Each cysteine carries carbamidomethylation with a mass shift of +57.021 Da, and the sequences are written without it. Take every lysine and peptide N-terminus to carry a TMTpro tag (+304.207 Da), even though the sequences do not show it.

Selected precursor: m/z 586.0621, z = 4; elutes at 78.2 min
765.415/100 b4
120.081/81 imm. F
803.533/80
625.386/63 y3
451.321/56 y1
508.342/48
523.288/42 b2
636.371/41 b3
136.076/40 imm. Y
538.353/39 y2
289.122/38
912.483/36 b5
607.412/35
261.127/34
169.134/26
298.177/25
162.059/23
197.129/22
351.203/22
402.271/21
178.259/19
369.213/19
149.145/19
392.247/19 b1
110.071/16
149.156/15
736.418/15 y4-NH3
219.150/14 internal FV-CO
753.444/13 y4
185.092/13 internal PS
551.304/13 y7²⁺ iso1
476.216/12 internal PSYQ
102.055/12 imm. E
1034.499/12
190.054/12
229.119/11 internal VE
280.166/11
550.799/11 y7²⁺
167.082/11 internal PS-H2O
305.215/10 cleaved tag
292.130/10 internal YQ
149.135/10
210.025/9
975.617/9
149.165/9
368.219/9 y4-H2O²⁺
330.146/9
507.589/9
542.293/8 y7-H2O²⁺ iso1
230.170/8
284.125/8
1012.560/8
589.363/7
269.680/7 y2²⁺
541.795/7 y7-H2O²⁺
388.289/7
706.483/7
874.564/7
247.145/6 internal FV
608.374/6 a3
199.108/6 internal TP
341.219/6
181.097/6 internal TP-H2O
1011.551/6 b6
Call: SMLEFVETPSYQSSK 0.99
PTMs: only the fixed ones; Chemical formula: C92[13C]14H167N19[15N]4O33S; Theoretical neutral mass: 2340.2168 Da; Matched intensity: 54%; Bond coverage: 11 of 14; From protein: Nebulette (Nebl, Q0II04); Protein positions: 315-329; Observed mass: 2340.219 Da

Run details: The sample is from Mus musculus. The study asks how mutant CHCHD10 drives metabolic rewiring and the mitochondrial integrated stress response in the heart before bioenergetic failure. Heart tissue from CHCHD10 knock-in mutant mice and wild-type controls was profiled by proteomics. Recorded for this sample: material: heart. Protease: trypsin. Recorded with HCD fragmentation (instrument: Orbitrap Fusion Lumos).